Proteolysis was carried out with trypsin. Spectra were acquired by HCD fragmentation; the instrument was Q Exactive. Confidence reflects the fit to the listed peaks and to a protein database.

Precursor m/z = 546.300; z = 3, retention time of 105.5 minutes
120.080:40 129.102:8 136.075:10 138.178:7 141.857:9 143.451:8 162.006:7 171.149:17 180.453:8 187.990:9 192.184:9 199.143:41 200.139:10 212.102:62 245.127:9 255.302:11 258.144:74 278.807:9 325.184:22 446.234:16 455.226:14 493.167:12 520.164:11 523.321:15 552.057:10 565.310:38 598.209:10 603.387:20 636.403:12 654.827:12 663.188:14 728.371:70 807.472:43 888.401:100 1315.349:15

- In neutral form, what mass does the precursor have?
  Mass (neutral) 1635.878 Da, computed as (m/z − 1.00728) × 3.

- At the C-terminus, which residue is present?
  Arginine, i.e. R.

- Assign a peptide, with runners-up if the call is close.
  VVIPNLLC(cam)YYNLR
Confidence: firm, 99%

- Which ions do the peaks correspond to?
  imm. Y at 136.075, a2 at 171.149, b2 at 199.143, internal PN at 212.102, internal IPN at 325.184, b5 at 523.321, y4 at 565.310, b6 at 636.403, y10-NH3^2+ at 654.827, y5 at 728.371, y6 at 888.401

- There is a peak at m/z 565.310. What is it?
  That peak, m/z 565.310, is y4: the last 4 residues (YNLR), charge 1+.

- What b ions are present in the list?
  b2, b5 and b6.

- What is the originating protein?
  26S proteasome regulatory subunit RPN3 (RPN3, P40016), residues 162 to 174.